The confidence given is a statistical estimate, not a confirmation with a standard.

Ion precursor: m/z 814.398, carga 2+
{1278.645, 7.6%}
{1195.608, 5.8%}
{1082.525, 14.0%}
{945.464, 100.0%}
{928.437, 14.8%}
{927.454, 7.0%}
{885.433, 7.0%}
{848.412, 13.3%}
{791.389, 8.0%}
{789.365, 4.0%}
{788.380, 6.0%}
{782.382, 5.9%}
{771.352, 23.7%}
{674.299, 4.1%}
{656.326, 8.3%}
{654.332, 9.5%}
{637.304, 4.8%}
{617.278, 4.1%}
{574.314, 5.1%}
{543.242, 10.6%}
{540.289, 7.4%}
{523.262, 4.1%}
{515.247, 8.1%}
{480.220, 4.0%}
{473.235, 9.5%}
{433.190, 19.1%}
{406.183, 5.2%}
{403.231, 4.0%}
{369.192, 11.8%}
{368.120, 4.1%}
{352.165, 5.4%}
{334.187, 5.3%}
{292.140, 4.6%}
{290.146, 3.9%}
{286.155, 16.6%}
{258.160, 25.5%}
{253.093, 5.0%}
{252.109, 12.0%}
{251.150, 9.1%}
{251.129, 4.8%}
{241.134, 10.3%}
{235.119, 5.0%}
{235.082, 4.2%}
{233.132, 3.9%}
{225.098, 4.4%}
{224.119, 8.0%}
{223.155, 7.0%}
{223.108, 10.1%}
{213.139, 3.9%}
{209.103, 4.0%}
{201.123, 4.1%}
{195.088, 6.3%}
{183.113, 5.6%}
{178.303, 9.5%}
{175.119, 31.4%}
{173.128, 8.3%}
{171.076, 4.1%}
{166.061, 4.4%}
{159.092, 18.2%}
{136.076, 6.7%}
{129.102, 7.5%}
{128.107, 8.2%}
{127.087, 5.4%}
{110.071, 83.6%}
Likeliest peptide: WVM(ox)LHPGHNHLDR
Assignment confidence: very strong, 99%
Modified residues: oxidation on M3
Chemical formula: C72H106N24O18S
Matched intensity: 71%
Organism: Scylla paramamosain
Neutral mass: 1626.781 Da
Peak assignments:
m/z 175.119: y1
m/z 290.146: y2
m/z 403.231: y3
m/z 540.289: y4
m/z 654.332: y5
m/z 791.389: y6
m/z 848.412: y7
m/z 945.464: y8
m/z 473.235: y8^2
m/z 1082.525: y9
m/z 1195.608: y10
m/z 286.155: b2
m/z 433.190: b3
m/z 523.262: y4-NH3
m/z 637.304: y5-NH3
m/z 927.454: y8-H2O
m/z 928.437: y8-NH3
m/z 1278.645: y11-CH4SO
m/z 369.192: b3-CH4SO
m/z 258.160: a2
m/z 195.088: internal-GH
m/z 223.155: internal-LH-CO
m/z 235.119: internal-HP
m/z 251.150: internal-LH
m/z 252.109: internal-HN
m/z 292.140: internal-HPG
m/z 406.183: internal-PGHN
m/z 480.220: internal-NHLD
m/z 543.242: internal-PGHNH
m/z 656.326: internal-PGHNHL
m/z 110.071: immonium H
m/z 159.092: immonium W

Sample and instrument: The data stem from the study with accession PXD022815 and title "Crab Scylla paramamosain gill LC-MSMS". The sample comes from Scylla paramamosain. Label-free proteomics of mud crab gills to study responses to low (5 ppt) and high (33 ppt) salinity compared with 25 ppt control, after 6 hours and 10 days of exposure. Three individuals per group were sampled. Digestion was done with trypsin. Spectra were recorded on Orbitrap Fusion Lumos using HCD fragmentation.